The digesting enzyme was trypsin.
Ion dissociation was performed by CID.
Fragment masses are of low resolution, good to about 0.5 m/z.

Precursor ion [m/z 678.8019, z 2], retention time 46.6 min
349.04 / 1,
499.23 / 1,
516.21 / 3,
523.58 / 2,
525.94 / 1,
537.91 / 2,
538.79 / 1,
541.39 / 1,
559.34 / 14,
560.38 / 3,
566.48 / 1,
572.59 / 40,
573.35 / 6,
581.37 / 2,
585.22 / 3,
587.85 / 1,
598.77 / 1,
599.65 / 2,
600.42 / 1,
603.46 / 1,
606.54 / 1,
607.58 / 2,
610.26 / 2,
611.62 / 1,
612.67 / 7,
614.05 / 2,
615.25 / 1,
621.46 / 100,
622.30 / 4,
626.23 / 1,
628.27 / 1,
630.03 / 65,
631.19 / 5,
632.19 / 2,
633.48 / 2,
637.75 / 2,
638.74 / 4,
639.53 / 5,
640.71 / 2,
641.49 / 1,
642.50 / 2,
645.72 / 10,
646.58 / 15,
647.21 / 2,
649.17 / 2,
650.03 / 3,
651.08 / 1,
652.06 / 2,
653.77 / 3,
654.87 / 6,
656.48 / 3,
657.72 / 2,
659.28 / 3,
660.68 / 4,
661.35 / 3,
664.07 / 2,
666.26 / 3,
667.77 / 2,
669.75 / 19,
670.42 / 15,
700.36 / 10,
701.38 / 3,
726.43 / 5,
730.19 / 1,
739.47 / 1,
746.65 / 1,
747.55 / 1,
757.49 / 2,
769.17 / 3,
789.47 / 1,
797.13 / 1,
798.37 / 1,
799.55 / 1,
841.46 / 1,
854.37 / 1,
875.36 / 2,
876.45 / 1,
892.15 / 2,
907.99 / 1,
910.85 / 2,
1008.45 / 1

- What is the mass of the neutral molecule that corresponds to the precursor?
  M = (m/z − 1.00728) × 2 = 1355.589 Da.

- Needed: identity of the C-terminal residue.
  R (arginine).

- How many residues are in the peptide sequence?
  Residue count: 11.

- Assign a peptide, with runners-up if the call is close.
  DPFRDS[Phospho]PLSSR
Est. probability: 0.98
Alternatives: none in contention

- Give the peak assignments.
  y10²⁺ = 621.46, p-H3PO4²⁺ = 630.03, y10-H3PO4²⁺ or y9²⁺ = 572.59, p-H2O²⁺ = 669.75, y5 = 559.34, b6-H3PO4 = 700.36, y6 = 726.43, y5 iso1 = 560.38, b4 = 516.21, b6-H3PO4 iso1 = 701.38